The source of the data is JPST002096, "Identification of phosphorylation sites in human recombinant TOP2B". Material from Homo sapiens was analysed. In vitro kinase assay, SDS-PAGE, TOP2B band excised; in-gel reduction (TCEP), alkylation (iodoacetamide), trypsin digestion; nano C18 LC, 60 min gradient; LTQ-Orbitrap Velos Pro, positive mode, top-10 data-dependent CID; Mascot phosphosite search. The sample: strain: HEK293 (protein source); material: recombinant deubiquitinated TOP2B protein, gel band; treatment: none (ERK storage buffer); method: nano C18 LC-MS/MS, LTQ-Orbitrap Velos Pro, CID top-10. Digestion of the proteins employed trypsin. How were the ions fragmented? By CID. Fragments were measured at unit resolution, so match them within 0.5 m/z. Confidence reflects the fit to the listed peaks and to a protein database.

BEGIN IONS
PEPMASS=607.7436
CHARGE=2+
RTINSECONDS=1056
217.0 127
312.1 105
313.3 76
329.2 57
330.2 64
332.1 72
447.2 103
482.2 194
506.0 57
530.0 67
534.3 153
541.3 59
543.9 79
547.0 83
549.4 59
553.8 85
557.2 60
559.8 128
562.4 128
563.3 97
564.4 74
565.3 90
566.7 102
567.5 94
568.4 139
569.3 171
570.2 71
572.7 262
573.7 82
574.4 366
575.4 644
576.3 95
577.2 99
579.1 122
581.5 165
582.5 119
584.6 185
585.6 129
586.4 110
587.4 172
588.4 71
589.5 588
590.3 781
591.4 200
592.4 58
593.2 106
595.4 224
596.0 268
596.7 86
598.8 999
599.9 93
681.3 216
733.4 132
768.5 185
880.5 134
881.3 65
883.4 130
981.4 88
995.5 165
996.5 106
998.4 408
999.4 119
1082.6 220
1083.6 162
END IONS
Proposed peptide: SEDDSAKFDSN
Chance of being right: 0.99
Molecular formula: C48H71N13O24
Calculated mass: 1213.4735 Da
Error: -0.7 ppm
Taxon: Homo sapiens
Observed mass: 1213.473 Da
Residues whose order the peaks leave open: S1-E2, A6-K7
Matched peaks: 332.1: b3, 447.2: b4, 482.2: y4, 534.3: b5, 598.8: parent-H2O++, 681.3: y6, 733.4: b7, 768.5: y7, 880.5: b8, 883.4: y8, 995.5: b9, 996.5: b9 13C, 998.4: y9, 999.4: y9 13C, 1082.6: b10, 1083.6: b10 13C